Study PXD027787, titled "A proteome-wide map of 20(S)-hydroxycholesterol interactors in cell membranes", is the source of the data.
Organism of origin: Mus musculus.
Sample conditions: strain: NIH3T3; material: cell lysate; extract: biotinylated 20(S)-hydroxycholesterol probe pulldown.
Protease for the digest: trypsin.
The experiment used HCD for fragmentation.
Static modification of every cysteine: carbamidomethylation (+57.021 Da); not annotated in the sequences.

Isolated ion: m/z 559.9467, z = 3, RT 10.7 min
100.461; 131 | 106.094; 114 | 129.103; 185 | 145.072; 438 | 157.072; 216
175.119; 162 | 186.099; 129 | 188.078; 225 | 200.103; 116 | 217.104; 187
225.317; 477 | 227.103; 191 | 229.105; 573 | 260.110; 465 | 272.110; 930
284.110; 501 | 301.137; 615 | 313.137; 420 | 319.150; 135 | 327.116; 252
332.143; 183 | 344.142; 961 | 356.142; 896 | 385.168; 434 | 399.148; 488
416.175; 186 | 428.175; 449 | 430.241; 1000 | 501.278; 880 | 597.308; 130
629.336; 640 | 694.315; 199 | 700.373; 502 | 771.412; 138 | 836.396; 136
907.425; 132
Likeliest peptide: AAPEPAAGGGGAAAQAPSAR (prob. 0.90)
PTMs: none
Monoisotopic mass: 1676.8230 Da
Explained intensity: 27%
Organism: Mus musculus
Neutral mass: 1676.818 Da
Residues whose order the peaks leave open: A1-G11, P17-A19
Peaks accounted for: y1 (175.119); y4 (430.241); y5 (501.278); y6 (629.336); y7 (700.373); y8 (771.412); b11 (836.396); b12 (907.425); internal-AAG (200.103)